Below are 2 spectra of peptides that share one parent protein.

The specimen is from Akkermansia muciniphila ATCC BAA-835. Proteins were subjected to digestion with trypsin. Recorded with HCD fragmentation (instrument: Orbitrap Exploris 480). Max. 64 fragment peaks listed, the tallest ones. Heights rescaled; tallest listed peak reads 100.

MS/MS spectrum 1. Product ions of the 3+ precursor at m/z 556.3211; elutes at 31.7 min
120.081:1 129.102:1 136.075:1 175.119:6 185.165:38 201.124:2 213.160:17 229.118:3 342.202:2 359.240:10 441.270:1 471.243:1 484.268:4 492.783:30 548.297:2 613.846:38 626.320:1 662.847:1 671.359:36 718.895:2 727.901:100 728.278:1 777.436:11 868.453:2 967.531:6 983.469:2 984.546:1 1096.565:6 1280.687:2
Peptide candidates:
1. LVLDIEPGSRLDAIR (very strong)
Annotated peaks: 175.119 y1; 185.165 a2; 201.124 LD-CO internal; 213.160 b2; 229.118 LD internal; 342.202 LDI internal; 359.240 y3; 441.270 b4; 471.243 LDIE internal; 484.268 y9-NH3^2; 492.783 y9^2; 548.297 y10-H2O^2; 613.846 y11^2; 662.847 y12-NH3^2; 671.359 y12^2; 718.895 y13-H2O^2; 727.901 y13^2; 777.436 y14^2; 967.531 y9-NH3; 1096.565 y10-NH3

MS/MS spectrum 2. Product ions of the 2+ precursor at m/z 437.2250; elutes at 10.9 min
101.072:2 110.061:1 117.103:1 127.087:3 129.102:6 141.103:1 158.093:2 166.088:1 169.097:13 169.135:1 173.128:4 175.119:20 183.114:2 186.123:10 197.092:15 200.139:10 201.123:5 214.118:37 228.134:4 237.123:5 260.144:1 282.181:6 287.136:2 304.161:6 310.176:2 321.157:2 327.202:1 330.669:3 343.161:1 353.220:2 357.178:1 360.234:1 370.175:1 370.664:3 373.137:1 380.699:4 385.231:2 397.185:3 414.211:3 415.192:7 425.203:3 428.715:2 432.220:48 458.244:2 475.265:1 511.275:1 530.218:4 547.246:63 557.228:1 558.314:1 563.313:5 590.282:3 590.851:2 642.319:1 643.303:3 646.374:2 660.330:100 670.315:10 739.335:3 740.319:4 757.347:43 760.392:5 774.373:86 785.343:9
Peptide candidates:
1. VNLDQER (very strong)
Annotated peaks: 101.072 imm(Q); 158.093 y1-NH3; 175.119 y1; 186.123 a2; 197.092 b2-NH3; 200.139 NL-CO internal; 214.118 b2; 228.134 NL internal; 287.136 y2-NH3; 304.161 y2; 310.176 b3-NH3; 327.202 b3; 330.669 y5^2; 343.161 NLD internal; 357.178 LDQ internal; 373.137 DQE internal; 414.211 y3-H2O; 415.192 y3-NH3; 425.203 b4-NH3; 428.715 precursor-NH3^2; 432.220 y3; 530.218 y4-NH3; 547.246 y4; 642.319 y5-H2O; 643.303 y5-NH3; 660.330 y5; 757.347 y6-NH3; 774.373 y6

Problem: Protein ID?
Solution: Ferredoxin (Amuc_1611, B2ULY7).

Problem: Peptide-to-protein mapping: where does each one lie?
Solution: VNLDQER (161-167), LVLDIEPGSRLDAIR (387-401).

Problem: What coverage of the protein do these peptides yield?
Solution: 4% (22 of 560 residues).